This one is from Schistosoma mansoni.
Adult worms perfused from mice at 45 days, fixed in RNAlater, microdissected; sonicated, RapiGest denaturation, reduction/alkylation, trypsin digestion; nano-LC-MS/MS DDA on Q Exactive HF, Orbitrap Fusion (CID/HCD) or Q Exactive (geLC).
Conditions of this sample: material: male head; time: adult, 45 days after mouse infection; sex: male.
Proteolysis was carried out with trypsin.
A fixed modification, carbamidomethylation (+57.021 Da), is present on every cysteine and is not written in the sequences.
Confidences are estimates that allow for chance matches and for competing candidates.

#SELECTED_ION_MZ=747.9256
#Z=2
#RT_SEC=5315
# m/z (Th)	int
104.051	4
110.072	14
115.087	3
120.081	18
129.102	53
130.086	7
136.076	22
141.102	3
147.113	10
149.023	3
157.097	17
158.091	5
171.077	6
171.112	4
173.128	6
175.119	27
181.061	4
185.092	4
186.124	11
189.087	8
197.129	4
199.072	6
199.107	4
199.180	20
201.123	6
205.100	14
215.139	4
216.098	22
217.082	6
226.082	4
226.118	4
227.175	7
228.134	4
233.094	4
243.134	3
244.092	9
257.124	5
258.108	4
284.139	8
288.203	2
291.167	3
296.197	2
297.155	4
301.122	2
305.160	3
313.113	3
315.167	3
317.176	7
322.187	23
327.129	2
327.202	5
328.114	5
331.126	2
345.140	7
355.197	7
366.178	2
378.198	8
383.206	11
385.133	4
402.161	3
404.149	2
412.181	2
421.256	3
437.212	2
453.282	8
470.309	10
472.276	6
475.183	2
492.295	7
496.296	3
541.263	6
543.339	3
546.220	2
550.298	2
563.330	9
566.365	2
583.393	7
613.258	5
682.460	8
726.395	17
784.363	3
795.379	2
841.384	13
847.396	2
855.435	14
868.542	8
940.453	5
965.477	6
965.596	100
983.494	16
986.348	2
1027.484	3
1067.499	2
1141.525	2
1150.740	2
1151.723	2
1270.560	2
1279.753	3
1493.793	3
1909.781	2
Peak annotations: 175.119 -> y1, 470.309 -> y4, 583.393 -> y5, 682.460 -> y6, 868.542 -> y7, 965.596 -> y8, 1279.753 -> y11, 216.098 -> b2, 345.140 -> b3, 402.161 -> b4, 158.091 -> y1-17, 453.282 -> y4-17, 566.365 -> y5-17, 199.072 -> b2-17, 327.129 -> b3-18, 328.114 -> b3-17, 385.133 -> b4-17, 795.379 -> b7-18, 296.197 -> internal PVV, 297.155 -> internal EGK-18, 315.167 -> internal EGK, 383.206 -> internal PWV, 496.296 -> internal PWVL
ID: TNEGKPWVLPVVR
Confidence: 0.99
Molecular formula: C69H111N19O18
Monoisotopic mass: 1493.8354 Da
Error: +0.8 ppm
Intensity explained: 33%
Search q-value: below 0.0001
Protein: Aspartate aminotransferase (G4VC15)
Taxon: Schistosoma mansoni
Neutral mass: 1493.837 Da
Order not fixed by the main ion series: T1-N2, P10-V12